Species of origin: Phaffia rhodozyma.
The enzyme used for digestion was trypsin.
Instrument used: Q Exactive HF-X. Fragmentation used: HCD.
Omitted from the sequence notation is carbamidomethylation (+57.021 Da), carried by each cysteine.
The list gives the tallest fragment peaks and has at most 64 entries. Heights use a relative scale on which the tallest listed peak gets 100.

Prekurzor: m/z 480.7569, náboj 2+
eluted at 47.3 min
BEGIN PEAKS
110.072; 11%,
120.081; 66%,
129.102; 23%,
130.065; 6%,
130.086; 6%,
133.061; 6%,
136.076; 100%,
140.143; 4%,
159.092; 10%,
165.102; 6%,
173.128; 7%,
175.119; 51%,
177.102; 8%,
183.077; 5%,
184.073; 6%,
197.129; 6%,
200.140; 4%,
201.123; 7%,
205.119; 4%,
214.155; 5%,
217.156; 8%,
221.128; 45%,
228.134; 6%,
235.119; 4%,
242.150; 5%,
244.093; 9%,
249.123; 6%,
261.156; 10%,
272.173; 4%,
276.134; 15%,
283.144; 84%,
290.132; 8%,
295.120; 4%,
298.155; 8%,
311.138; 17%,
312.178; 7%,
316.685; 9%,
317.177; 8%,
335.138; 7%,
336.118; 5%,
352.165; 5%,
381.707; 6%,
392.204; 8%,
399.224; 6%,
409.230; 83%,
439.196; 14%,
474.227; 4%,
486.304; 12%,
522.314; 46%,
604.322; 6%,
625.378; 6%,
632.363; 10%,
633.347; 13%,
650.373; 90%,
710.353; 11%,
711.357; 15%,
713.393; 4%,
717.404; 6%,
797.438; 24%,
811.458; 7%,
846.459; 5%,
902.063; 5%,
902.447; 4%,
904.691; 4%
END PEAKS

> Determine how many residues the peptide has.
7 residues.

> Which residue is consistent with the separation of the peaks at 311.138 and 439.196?
The gap amounts to 128.058; the matching residue is glutamine (Q) at residue mass 128.059.

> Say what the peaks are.
136.076 = imm. Y, 650.373 = y5, 283.144 = a2, 409.230 = y3, 120.081 = imm. F, 175.119 = y1, 522.314 = y4, 797.438 = y6, 311.138 = b2, 276.134 = internal FQ, 439.196 = b3, 633.347 = y5-NH3, 110.072 = imm. H, 317.177 = y5-NH3 2+, 392.204 = y3-NH3, 312.178 = y2, 399.224 = y6 2+, 214.155 = internal QL-CO, 242.150 = internal QL, 235.119 = internal PH

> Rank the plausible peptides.
YFQLPHR
Confidence: high, 99%